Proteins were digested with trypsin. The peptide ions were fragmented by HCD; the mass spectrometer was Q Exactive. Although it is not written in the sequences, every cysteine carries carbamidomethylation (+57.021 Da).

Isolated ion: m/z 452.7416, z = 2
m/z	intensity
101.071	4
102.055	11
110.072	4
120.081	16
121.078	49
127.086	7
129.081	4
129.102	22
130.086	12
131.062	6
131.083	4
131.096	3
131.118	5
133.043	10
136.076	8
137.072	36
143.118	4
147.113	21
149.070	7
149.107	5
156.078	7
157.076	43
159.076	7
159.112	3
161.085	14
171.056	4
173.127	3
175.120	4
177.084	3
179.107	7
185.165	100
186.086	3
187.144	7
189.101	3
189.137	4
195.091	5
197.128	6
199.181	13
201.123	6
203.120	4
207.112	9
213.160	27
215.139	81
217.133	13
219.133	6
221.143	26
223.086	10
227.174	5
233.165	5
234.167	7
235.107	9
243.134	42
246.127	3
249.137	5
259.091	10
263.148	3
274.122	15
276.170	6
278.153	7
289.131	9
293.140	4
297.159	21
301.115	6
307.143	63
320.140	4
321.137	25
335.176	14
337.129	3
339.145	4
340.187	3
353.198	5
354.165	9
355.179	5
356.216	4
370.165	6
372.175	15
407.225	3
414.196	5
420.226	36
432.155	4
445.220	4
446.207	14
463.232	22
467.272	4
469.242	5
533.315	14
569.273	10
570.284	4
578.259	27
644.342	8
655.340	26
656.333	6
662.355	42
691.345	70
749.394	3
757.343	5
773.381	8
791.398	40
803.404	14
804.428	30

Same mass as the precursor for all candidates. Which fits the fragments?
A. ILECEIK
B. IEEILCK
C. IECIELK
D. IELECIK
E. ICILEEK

It is B, IEEILCK.

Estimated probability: 0.90
Matched peaks:
| m/z | ion |
|---|---|
| 147.113 | y1 |
| 307.143 | y2 |
| 420.226 | y3 |
| 533.315 | y4 |
| 662.355 | y5 |
| 791.398 | y6 |
| 243.134 | b2 |
| 372.175 | b3 |
| 129.102 | y1-H2O |
| 130.086 | y1-NH3 |
| 289.131 | y2-H2O |
| 644.342 | y5-H2O |
| 773.381 | y6-H2O |
| 354.165 | b3-H2O |
| 215.139 | a2 |
| 356.216 | EIL internal |
| 102.055 | immonium E |
| 133.043 | immonium C(cam) |
Looks chimeric with: VLIDQGMK/2 at m/z 452.25, with b2 213.160, y2 278.153, y3 335.176, y4 463.232, y5 578.259, y6 691.345, y7 804.428